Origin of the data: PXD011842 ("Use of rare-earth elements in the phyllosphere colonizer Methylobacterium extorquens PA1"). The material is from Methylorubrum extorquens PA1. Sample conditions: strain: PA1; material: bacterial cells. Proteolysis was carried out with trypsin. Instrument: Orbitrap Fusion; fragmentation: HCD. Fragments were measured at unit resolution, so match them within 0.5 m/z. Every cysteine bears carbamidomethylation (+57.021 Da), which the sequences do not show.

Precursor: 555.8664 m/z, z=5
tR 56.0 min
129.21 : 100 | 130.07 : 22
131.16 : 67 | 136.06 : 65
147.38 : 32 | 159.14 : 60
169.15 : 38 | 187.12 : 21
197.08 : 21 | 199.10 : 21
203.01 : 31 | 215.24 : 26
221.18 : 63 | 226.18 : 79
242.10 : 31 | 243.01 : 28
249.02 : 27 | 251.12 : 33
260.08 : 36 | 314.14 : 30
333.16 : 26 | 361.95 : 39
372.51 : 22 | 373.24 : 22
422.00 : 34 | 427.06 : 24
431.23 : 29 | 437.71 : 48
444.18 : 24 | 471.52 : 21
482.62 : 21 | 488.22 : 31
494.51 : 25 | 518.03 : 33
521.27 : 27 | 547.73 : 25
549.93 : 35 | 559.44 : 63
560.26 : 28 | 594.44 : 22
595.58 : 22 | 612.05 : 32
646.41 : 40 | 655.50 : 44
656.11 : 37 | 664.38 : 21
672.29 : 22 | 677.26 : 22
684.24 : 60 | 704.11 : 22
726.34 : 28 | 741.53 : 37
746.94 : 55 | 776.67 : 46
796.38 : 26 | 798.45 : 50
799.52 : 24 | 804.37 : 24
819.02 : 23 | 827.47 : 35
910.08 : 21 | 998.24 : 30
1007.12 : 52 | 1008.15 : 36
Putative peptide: SATFMPKPVYGDN[Deamidated]GSGMHVHQSIWK (confidence 90%); or SATFMPKPVYGDNGSGMHVHQ[Deamidated]SIWK (confidence 5%)
Monoisotopic mass: 2774.2945 Da | Bond coverage: 11 of 24 | Protein match: Glutamine synthetase (glnA, A0A1S1P5A7) | Measured neutral mass: 2774.296 Da
Peak assignments, taking the likeliest candidate: 333.16 (y2+); 798.45 (y6+); 518.03 (y8++); 612.05 (y10++); 655.50 (y11++); 684.24 (y12++); 741.53 (y13++); 827.47 (y15++); 1007.12 (y18++); 746.94 (y20+++); 260.08 (b3+); 129.21 (y1-H2O+); 131.16 (a2+); 136.06 (imm Y); 799.52 (y6+ isotope)